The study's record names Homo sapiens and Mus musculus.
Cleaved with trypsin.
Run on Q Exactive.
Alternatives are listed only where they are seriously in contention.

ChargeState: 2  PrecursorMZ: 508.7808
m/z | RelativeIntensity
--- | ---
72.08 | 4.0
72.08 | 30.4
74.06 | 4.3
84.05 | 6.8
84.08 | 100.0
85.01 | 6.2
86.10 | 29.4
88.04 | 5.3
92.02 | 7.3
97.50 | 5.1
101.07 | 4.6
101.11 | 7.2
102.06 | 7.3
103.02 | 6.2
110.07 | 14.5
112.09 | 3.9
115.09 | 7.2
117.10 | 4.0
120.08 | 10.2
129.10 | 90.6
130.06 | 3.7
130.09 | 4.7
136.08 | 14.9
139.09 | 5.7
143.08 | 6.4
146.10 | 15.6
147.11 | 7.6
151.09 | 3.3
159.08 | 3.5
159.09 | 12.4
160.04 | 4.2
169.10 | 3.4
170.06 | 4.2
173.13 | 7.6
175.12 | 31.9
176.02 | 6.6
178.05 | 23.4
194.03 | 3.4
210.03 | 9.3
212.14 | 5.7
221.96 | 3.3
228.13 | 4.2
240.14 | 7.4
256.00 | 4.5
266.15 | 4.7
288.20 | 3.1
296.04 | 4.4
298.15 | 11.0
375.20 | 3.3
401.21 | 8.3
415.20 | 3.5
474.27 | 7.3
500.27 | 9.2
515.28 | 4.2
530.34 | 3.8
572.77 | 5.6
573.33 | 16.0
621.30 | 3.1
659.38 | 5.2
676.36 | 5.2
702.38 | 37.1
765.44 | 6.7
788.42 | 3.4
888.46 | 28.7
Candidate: KWEVVAER, very high
Mods: none
Molecular formula: C46H73N13O13
Explained intensity: 44%
Organism: Homo sapiens
Neutral mass: 1015.547 Da
Stretches of unproven order: A6-E7
What each peak is: 175.12: y1; 375.20: y3; 474.27: y4; 573.33: y5; 702.38: y6; 888.46: y7; 298.15: b2-NH3; 101.11: a1; 500.27: prec-NH3++; 415.20: internal-WEV; 72.08: immonium V; 84.05: immonium E-H2O; 84.08: immonium K-NH3; 102.06: immonium E; 112.09: immonium R-NH3; 159.09: immonium W